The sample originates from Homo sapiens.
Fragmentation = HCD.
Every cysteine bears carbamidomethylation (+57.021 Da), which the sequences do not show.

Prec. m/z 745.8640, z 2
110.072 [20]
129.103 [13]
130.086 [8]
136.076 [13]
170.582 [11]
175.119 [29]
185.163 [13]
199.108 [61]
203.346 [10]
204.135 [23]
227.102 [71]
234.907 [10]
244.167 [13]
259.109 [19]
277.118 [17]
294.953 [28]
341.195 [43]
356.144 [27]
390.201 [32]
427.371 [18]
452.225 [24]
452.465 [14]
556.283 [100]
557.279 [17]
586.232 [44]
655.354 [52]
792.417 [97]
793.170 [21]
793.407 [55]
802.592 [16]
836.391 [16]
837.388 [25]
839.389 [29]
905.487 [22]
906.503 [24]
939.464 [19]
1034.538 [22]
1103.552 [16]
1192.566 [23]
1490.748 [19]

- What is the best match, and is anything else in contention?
  PEETEIHVSQHGK
ID confidence: 99%

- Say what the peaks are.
  110.072: immonium H, 129.103: y1-H2O, 130.086: y1-NH3, 199.108: a2, 204.135: y2, 227.102: b2, 341.195: y3, 356.144: b3, 452.225: y4-NH3, 556.283: y5, 586.232: b5, 655.354: y6, 792.417: y7, 836.391: b7, 905.487: y8, 1034.538: y9

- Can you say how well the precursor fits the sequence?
  Referenced to the computed m/z of 745.8653, the error is -1.8 ppm.

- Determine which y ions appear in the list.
  y2, y3, y5, y6, y7, y8 and y9.

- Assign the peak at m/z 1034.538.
  The m/z 1034.538 peak is y9, meaning the last 9 residues (EIHVSQHGK), charge 1+.

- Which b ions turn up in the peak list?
  b2, b3, b5 and b7.